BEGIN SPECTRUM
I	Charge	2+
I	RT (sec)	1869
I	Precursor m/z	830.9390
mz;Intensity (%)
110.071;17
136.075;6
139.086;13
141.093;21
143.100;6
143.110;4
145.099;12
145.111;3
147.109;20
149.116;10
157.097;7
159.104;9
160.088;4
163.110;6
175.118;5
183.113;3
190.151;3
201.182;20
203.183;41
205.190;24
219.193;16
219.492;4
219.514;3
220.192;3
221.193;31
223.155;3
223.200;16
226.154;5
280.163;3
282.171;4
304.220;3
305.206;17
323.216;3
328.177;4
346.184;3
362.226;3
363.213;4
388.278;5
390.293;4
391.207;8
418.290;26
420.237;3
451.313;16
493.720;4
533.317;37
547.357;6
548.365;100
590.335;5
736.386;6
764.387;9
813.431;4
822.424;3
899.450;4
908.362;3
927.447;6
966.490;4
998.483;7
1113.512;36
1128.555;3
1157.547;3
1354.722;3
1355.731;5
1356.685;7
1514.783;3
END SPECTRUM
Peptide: [iTRAQ8plex]-LDGC[Propionamide]YADPK[iTRAQ8plex]
Certainty: 90%
Modified residues: an iTRAQ 8-plex tag on the N-terminus, propionamide on C4 and an iTRAQ 8-plex tag on K9 | Precursor mass error: -7.1 ppm | Explained intensity: 40% | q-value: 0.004 | Protein: Alpha-galactosidase (C7M84_008819, A0A3R7M4M2) | Measured neutral mass: 1659.863 Da | Order taken from the database: none
Annotation:
y1: 451.313
y2: 548.365
y7: 1128.555
b1: 418.290
b2: 533.317
b3: 590.335
b4: 764.387
b5: 927.447
b6: 998.483
b7: 1113.512
a1: 390.293
a4: 736.386
a5: 899.450
precursor-NH3 2+: 822.424
imm Y: 136.075

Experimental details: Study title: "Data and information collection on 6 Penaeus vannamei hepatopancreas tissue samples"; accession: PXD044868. The origin of the sample is Penaeus vannamei. Sample details: material: hepatopancreas; treatment: white spot syndrome virus infection; time: 12 h post infection. enzyme=trypsin. The instrument used was Q Exactive HF.